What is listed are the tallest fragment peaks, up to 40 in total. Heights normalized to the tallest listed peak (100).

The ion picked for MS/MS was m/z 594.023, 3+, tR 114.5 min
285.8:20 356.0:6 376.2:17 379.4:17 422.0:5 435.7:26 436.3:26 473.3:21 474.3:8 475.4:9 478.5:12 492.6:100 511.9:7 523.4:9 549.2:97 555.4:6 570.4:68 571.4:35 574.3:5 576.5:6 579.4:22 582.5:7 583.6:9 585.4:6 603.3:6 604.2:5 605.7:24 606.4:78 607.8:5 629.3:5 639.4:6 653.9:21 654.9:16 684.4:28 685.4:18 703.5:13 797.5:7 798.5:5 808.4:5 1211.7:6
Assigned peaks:
376.2,y1
473.3,y2
570.4,y3
285.8,y3 2+
684.4,y4
797.5,y5
576.5,y8 2+
629.3,b3
379.4,b4 2+
435.7,b5 2+
492.6,b6 2+
549.2,b7 2+
605.7,b8 2+
571.4,y3 13C
Proposed sequence: [+229.1629]-DFHQLLLNPPK[+229.1629] - 0.99
Modifications: a TMT 6/10/11-plex tag on the N-terminus and a TMT 6/10/11-plex tag on K11
Elemental formula: C78[13C]8H136N18[15N]2O20
Bonds covered: 8 of 10
Taxon: Homo sapiens

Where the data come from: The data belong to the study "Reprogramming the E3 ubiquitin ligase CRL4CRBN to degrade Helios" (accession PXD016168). The sample derives from Homo sapiens. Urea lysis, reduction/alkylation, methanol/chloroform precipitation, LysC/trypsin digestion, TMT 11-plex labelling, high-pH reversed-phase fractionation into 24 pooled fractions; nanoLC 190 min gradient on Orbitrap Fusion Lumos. Sample conditions: run type: fraction series; strain: Jurkat; material: cells; health: T-cell acute lymphoblastic leukemia cell line; time: 4 hours; tmt channels: vehicle (DMSO) x3, ALV1 1 µM, ALV2 1 µM; fraction: 1. Cleavage enzyme: trypsin. Spectra were acquired by CID fragmentation; the instrument was Orbitrap Fusion Lumos. Low-resolution MS/MS; allow 0.5 m/z on fragment masses.